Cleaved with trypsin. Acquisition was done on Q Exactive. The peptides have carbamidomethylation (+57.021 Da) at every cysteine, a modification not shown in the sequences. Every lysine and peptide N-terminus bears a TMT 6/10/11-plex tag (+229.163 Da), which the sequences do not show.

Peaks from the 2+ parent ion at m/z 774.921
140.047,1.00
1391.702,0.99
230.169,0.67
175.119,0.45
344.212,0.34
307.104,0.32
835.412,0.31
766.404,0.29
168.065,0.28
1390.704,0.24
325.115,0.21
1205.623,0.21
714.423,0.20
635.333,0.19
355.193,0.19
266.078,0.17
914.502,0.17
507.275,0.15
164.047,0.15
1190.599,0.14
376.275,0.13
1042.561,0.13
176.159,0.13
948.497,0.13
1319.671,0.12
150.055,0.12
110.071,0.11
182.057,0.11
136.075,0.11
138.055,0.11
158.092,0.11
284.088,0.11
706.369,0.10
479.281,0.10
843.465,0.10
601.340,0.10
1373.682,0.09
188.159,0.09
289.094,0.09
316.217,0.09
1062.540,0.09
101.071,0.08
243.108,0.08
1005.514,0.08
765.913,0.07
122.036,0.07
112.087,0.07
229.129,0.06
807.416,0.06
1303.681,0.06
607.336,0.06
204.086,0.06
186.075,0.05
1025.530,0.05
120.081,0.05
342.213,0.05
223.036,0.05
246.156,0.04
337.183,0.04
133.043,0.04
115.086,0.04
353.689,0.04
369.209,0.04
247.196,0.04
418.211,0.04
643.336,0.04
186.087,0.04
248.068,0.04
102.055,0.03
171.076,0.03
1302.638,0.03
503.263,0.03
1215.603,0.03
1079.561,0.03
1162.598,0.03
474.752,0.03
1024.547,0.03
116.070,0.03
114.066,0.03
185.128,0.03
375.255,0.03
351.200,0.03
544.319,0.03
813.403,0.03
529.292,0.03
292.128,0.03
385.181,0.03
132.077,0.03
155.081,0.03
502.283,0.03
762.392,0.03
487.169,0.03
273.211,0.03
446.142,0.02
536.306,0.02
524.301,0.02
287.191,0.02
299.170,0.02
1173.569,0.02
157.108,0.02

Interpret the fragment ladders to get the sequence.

Taking the precursor at m/z 774.921 with its charge of 2+, we get a neutral mass of 1547.827 Da.

The y ladder begins at 19.018 (water plus a proton) and is read from the C-terminus:
y1 175.119: +156.101 = R
y2 246.156: +71.037 = A
y(n) 544.319: +298.163 = an open gap
y(n) 601.340: +57.021 = G
y(n) 714.423: +113.083 = L/I
y(n) 843.465: +129.042 = E
y(n) 914.502: +71.037 = A
y(n) 1042.561: +128.059 = Q
y(n) 1205.623: +163.062 = Y
The last y ion falls 343.21 short of MH+, which corresponds to N with the terminal +229.16

The b series goes from the N-terminus, and its starting value is a proton (1.007):
b1 344.212: +343.205 = N with the terminal +229.16
b2 507.275: +163.063 = Y
b3 635.333: +128.058 = Q
b4 706.369: +71.036 = A
b5 835.412: +129.043 = E
b6 948.497: +113.085 = L/I
b7 1005.514: +57.017 = G
b8 1062.540: +57.026 = G
b9 1190.599: +128.059 = Q
b10 1303.681: +113.082 = L/I
From the last b ion to the whole peptide (MH+ - H2O): 227.14 = possibly A + R, or L/I + N, or Q + V

The sequence assigned to this spectrum is NYQAELGGQLAR, and its computed mass is 1547.826 Da. Telling L from I takes more than these masses.

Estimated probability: 99%
Ions assigned:
- immonium Q, 101.07
- immonium E, 102.06
- immonium R-NH3, 112.09
- immonium Y, 136.08
- y1-H2O, 157.11
- y1-NH3, 158.09
- y1, 175.12
- y2-NH3, 229.13
- cleaved tag, 230.17
- internal GGQ, 243.11
- y2, 246.16
- internal GQL, 299.17
- a1, 316.22
- y3-NH3, 342.21
- b1, 344.21
- a2, 479.28
- b2, 507.28
- y5, 544.32
- y6, 601.34
- a3, 607.34
- b3, 635.33
- b4, 706.37
- y7, 714.42
- prec-H2O²⁺, 765.91
- prec-NH3²⁺, 766.40
- a5, 807.42
- b5, 835.41
- y8, 843.47
- y9, 914.50
- b6, 948.50
- b7, 1005.51
- y10-H2O, 1024.55
- y10-NH3, 1025.53
- y10, 1042.56
- b8, 1062.54
- a9, 1162.60
- b9-NH3, 1173.57
- b9, 1190.60
- y11, 1205.62
- b10, 1303.68